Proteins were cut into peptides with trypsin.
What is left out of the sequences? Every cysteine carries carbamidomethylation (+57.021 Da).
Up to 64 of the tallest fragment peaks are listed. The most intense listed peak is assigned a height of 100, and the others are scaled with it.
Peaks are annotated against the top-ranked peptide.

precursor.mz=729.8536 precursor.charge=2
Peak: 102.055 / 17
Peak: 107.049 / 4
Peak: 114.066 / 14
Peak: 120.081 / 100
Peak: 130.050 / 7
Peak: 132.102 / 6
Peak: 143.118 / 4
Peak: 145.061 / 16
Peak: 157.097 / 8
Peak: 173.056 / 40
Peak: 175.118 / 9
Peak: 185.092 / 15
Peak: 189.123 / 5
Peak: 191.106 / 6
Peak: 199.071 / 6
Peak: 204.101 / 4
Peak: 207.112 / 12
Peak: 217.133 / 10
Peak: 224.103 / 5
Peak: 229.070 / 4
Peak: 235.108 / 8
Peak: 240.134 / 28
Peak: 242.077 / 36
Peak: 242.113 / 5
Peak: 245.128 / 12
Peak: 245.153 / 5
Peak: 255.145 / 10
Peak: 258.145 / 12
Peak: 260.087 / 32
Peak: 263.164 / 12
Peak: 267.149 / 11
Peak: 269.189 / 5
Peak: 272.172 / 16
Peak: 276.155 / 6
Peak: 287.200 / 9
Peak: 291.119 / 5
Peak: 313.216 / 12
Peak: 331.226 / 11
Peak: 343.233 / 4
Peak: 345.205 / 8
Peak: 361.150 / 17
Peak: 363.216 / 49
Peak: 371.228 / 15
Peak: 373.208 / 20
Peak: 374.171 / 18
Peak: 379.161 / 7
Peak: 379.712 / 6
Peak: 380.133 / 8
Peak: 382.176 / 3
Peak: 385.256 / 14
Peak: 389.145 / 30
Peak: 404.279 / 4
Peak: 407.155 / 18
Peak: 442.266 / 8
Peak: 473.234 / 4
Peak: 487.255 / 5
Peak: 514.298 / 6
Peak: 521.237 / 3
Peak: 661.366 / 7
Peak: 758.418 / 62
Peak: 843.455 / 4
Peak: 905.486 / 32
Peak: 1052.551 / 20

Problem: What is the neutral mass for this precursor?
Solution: 1457.693 Da; that is (m/z − 1.00728) times 2.

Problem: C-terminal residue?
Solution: The residue is arginine (R).

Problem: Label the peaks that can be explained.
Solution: y1 at 175.118; y2 at 272.172; y3 at 385.256; y4 at 514.298; y5 at 661.366; y6 at 758.418; y6++ at 379.712; y7 at 905.486; y8 at 1052.551; b1 at 173.056; b2 at 260.087; b3 at 407.155; y2-NH3 at 255.145; b2-H2O at 242.077; b3-H2O at 389.145; a1 at 145.061; a3 at 379.161; internal-SF-CO at 207.112; internal-FP-CO at 217.133; internal-SF at 235.108; internal-FP at 245.128; internal-PFE at 374.171; internal-SFF at 382.176; internal-PFEL at 487.255; internal-FPFE at 521.237; immonium E at 102.055; immonium F at 120.081

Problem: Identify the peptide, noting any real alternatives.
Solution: (+43.01)-ESFFFPFELPR
Estimated confidence: 0.90
Other possibilities: none found

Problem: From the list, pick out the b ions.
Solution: b1, b2 and b3.

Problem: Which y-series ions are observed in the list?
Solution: y1, y2, y3, y4, y5, y6, y7 and y8.

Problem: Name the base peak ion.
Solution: The signal at m/z 120.081 corresponds to immonium F, namely the immonium ion of phenylalanine.